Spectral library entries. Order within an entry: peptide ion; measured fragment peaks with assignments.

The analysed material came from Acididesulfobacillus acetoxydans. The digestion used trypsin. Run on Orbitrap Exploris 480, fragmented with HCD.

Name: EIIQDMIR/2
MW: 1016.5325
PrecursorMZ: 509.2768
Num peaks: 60
101.0717 7 immonium Q
102.0557 5 a1
110.0723 3
120.0817 3
129.0671 6
129.1027 8
130.0869 2
131.1190 3
136.0764 3
147.1139 3
161.0389 2
170.1194 2
175.1196 17 y1
189.0348 1
189.0876 2
190.9854 2
197.1298 17
199.1813 2 internal II-CO
215.1403 67 a2
218.1531 2
225.1242 9 b2-H2O
227.1768 2 internal II
242.1517 7 internal IQ
243.1345 19 b2
244.0956 4 internal QD
276.0232 1
285.1611 2
288.2057 6 y2
310.2141 3
322.6651 7 y5-H2O++
331.6722 4 y5++
338.2104 5 b3-H2O
357.1803 4 internal IQD
358.6993 2
374.1425 2
379.7071 2
388.2144 7 y6++
415.2366 3
419.2462 26 y3
435.7566 2 y7-H2O++
441.2228 3
444.3250 2
475.2662 2
517.2504 2 y4-NH3
534.2736 55 y4
543.3799 2
557.2996 2
569.3232 3
644.3251 4 y5-H2O
645.3068 28 y5-NH3
645.4299 3
660.3414 2
662.3326 100 y5
716.3849 3
740.3712 2
758.3916 3 y6-NH3
773.4598 2
775.2377 4
775.4172 85 y6
829.4746 3
Reliability: high

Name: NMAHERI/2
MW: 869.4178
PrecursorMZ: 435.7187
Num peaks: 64
104.0535 14 immonium M
110.0718 8 immonium H
125.0730 2
129.1030 3
153.0666 7
159.0613 2
170.0932 44
175.0923 2
175.1201 4
201.0699 4
209.1046 4 internal AH
218.0968 35 a2
221.1163 2
229.0651 6 b2-NH3
246.0920 20 b2
256.6344 3
258.0933 2
277.6571 21 y4++
282.6512 2
283.0791 3
288.2045 8 y2
300.1023 3 b3-NH3
304.1646 4
313.1764 19 y5++
317.1290 9 b3
318.1712 9
321.1998 2
322.1546 4
327.1458 7
338.1483 2 internal AHE
340.1458 2 internal MAH
359.6886 2
361.1784 4
362.1490 4
370.1830 3 y6-NH3++
370.6632 7
378.6965 13 y6++
379.1754 11
383.6887 29
396.7005 2
397.6880 2
399.2382 2 y3-H2O
403.2152 2
406.1968 3
414.2300 3
417.2478 18 y3
418.2580 3
418.6914 10
426.1969 2
427.2030 12 precursor-NH3++
441.2234 10
485.2831 3
494.2495 3 internal AHER
512.2589 18
537.2808 3 y4-NH3
554.3066 57 y4
564.2913 2
608.3185 5 y5-NH3
625.3448 100 y5
635.3301 10
643.2982 2
653.2824 3
756.3844 9 y6
766.3699 22
Reliability: high